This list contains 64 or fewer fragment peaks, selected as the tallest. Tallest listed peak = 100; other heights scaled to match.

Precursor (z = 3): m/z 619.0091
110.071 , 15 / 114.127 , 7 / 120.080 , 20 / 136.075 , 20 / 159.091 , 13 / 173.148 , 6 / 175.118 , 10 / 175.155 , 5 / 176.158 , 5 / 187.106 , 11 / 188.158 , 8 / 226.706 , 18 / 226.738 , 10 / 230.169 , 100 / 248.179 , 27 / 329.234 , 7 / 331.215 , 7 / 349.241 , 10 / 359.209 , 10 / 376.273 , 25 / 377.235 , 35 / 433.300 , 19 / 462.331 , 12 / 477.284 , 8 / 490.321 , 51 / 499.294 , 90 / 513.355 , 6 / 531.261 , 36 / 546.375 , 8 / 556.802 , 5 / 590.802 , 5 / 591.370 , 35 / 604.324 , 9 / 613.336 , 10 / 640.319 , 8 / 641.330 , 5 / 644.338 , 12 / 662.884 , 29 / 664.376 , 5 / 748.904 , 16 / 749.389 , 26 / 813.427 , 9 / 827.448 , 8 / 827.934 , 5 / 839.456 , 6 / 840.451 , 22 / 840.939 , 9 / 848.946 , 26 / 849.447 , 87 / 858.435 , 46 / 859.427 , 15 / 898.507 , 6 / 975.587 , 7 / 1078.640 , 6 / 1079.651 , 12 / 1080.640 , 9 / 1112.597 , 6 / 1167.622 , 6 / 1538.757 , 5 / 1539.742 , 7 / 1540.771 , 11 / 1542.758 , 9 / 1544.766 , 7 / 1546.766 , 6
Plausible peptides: no peptide assigned
Measured neutral mass: 1854.005 Da

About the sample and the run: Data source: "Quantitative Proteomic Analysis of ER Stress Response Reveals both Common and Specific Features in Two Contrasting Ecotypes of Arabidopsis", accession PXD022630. This sample is of Arabidopsis thaliana origin. Experimental condition: material: whole seedlings. Peptides were produced with trypsin as the protease. Acquisition details: instrument Q Exactive, fragmentation HCD.